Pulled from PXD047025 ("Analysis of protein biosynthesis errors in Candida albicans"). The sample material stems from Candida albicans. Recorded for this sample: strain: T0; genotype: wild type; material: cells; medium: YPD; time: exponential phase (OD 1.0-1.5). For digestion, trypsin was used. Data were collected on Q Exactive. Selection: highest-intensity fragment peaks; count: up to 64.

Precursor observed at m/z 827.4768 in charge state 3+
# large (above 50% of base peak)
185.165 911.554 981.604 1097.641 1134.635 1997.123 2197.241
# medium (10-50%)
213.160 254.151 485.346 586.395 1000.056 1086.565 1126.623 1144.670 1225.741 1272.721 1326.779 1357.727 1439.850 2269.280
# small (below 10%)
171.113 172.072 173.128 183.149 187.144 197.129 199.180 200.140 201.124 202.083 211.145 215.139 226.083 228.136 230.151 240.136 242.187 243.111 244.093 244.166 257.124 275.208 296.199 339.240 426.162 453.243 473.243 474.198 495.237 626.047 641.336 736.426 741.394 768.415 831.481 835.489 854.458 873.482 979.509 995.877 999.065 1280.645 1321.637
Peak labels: 911.554 (y8), 185.165 (a2), 1097.641 (y9), 2197.241 (y19), 1134.635 (y20^2), 1997.123 (y17), 213.160 (b2), 485.346 (y4), 1439.850 (y12), 1326.779 (y11), 586.395 (y5), 1225.741 (y10), 339.240 (int(PLK)), 243.111 (int(NQ)), 244.093 (int(QD)), 201.124 (int(SL)), 275.208 (y2), 187.144 (int(LT-28)), 211.145 (int(PL)), 183.149 (int(PL-28)), 230.151 (int(TK)), 173.128 (int(SL-28)), 242.187 (int(LK)), 197.129 (int(LT-18)), 202.083 (int(SN)), 215.139 (int(LT)), 999.065 (y17^2), 171.113 (int(VA))
Likeliest peptide: LVASLSNQDILTKWPEVTPLKK
Conf.: 99%
Molecular formula: C114H190N28O33
Precursor error: +1.4 ppm
Intensity explained: 60%
Bonds covered: 11 of 21
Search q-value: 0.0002
Source protein: Isopentenyl-diphosphate delta-isomerase (IDI1, A0A1D8PLI2)
Protein positions: 8-29
Observed mass: 2479.409 Da
Residues the ladder does not order: L1-V2, S4-L5, S6-I10, P15-V17, P19-L20